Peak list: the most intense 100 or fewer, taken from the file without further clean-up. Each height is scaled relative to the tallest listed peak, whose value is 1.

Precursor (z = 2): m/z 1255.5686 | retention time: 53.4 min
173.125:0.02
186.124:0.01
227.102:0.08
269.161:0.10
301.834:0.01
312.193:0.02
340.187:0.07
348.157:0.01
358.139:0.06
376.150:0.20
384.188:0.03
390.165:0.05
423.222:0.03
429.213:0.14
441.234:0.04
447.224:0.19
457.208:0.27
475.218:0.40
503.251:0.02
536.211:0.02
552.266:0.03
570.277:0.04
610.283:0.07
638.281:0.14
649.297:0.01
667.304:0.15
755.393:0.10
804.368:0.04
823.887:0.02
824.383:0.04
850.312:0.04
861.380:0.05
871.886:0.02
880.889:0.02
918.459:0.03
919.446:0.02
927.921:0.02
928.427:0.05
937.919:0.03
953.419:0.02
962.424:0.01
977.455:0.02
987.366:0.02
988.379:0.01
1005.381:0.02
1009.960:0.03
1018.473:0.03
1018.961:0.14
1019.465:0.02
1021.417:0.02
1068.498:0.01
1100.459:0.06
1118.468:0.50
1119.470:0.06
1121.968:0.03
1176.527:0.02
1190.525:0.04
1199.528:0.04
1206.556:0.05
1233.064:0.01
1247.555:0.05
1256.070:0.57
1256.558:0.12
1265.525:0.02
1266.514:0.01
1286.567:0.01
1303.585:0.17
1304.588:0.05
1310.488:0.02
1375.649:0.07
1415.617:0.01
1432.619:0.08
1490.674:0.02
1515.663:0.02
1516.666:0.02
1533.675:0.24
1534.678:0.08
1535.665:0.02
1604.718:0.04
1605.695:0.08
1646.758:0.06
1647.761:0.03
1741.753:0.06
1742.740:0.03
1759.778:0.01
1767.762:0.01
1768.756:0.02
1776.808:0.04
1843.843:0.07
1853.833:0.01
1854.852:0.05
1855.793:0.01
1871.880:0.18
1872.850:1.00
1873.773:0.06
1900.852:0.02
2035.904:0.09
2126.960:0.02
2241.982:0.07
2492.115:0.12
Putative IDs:
#1 [Gln->pyro-Glu]-QYTVYPEITEGKPC[Carbamidomethyl]GHGPEDHI 99%
Calculated monoisotopic mass: 2509.1220 Da; Share of listed intensity explained: 68%; Cleavages seen: 15 of 21; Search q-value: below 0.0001; Source protein: tyrosinase (SMACR_01459, A0A8S8ZTB1); Protein positions: 723-744; Species: Sordaria macrospora; Observed mass: 2509.123 Da; Order not shown by the fragments: Q1-T3, P6-E7, G11-K12, P18-E19, H21-I22
What each peak is:
y2: 269.16
y3: 384.19
y5: 610.28
y6: 667.30
y7: 804.37
y8: 861.38
y9: 1021.42
y10: 1118.47
y12: 1303.59
y13: 1432.62
y14: 1533.68
y15: 1646.76
y15++: 823.89
y17: 1872.85
y18: 2035.90
y18++: 1018.47
b3: 376.15
b4: 475.22
b5: 638.28
b8: 977.46
b16: 1843.84
b17: 1900.85
b19: 2126.96
b20: 2241.98
y6-H2O: 649.30
y10-H2O: 1100.46
y12-NH3: 1286.57
y13-NH3: 1415.62
y14-H2O: 1515.66
y14-NH3: 1516.67
y17-H2O: 1854.85
y17-H2O++: 927.92
y17-NH3++: 928.43
y18-NH3++: 1009.96
b3-H2O: 358.14
b4-H2O: 457.21
b10-NH3: 1190.53
b11-NH3: 1247.56
b12-NH3: 1375.65
a3: 348.16
a4: 447.22
int. GK: 186.12
int. PE: 227.10
int. PEI: 340.19
int. YPE: 390.17
int. PEIT: 441.23
int. YPEI: 503.25
int. PEITE: 570.28
y10 13C: 1119.47
y12 13C: 1304.59
y14 13C: 1534.68
y15 13C: 1647.76

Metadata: Sample from Sordaria macrospora. Conditions of this sample: strain: R19027 (wild type); genotype: wild type; genome: PRJNA391581; material: mycelium; time: 7 days; medium: BMM liquid medium; method: trypsin digestion, pH 8. The protease here was trypsin.